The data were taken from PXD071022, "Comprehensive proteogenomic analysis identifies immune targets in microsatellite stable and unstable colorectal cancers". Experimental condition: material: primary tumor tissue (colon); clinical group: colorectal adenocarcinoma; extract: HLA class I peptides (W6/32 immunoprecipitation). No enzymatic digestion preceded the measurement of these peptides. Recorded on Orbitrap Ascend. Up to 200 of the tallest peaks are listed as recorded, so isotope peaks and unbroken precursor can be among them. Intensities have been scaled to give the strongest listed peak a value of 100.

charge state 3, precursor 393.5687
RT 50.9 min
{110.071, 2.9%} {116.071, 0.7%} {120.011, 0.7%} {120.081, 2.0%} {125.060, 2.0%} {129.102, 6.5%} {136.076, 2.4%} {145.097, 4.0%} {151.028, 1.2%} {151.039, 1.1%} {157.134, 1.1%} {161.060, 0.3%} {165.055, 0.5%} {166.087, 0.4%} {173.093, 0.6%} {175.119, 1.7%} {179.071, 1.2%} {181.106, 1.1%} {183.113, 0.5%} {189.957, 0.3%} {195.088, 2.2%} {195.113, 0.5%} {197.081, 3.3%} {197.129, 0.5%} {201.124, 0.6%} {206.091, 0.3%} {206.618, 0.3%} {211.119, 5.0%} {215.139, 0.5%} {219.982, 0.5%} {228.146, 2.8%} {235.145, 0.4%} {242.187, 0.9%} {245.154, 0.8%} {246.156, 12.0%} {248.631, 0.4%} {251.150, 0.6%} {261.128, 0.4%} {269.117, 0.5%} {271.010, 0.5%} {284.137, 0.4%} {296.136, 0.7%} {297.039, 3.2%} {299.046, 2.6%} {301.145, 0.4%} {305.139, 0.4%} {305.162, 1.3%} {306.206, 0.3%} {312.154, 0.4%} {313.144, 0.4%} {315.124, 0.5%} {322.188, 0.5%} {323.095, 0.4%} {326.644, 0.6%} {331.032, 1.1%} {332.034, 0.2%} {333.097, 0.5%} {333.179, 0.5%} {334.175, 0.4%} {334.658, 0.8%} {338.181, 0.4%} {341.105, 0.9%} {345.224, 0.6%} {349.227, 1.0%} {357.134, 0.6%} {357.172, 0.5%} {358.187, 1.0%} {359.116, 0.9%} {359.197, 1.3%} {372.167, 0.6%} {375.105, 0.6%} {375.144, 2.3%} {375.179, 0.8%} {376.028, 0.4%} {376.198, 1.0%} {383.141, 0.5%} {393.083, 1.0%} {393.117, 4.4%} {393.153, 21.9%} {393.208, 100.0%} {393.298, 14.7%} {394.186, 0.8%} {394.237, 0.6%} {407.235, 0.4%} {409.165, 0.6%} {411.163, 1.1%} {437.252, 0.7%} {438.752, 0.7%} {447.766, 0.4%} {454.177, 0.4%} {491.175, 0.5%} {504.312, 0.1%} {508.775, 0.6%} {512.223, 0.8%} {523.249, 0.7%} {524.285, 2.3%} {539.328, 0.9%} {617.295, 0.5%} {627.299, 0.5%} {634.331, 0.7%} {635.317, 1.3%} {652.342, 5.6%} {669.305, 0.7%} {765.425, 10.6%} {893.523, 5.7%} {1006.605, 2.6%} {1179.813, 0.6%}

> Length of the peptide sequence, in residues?
10 residues.

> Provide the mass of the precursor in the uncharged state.
The m/z less the proton mass (1.00728), all multiplied by 3, is 1177.684 Da.

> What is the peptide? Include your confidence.
TAIKIQSVYR
Estimated probability: 99%

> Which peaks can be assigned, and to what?
immonium Y (136.076); a_2 (145.097); b_2 (173.093); y_1 (175.119); y_2 (338.181); y_3 (437.252); y_7-NH3^2 (438.752); y_4 (524.285); y_9^2 (539.328); y_5-H2O (634.331); y_5-NH3 (635.317); y_5 (652.342); y_6 (765.425); y_7 (893.523); y_8 (1006.605)

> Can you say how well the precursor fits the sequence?
The theoretical value, m/z 393.5679, yields a relative error of +2.0 ppm.